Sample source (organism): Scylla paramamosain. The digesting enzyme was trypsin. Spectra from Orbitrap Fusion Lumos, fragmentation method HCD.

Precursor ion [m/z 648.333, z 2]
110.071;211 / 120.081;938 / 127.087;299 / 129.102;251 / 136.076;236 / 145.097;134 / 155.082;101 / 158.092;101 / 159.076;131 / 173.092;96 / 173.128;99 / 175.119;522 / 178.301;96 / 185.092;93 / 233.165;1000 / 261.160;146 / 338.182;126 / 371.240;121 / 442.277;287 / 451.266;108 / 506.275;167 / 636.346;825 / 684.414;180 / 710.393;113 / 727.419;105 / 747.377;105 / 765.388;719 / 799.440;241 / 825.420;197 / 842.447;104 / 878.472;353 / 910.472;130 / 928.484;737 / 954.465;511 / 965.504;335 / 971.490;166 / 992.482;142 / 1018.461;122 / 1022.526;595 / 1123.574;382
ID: ATTGSLEGQLYR
Confidence: 99%
Close rivals: none found
PTMs: none; Bond coverage: 9 of 11; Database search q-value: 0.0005; Protein: Cathepsin L1-like (O3P69_019055, A0AAW0T869); Residues: 149-160; Organism: Scylla paramamosain; Precursor neutral mass: 1294.651 Da; Specificity: one end was not made by the enzyme; Residues the ladder does not order: A1-T2, G8-Q9
Ions assigned: 175.119 = y(1), 338.182 = y(2), 451.266 = y(3), 636.346 = y(5), 765.388 = y(6), 878.472 = y(7), 965.504 = y(8), 1022.526 = y(9), 1123.574 = y(10), 173.092 = b(2), 158.092 = y(1)-NH3, 747.377 = y(6)-H2O, 155.082 = b(2)-H2O, 145.097 = a(2), 159.076 = int. TG, 136.076 = Imm-Y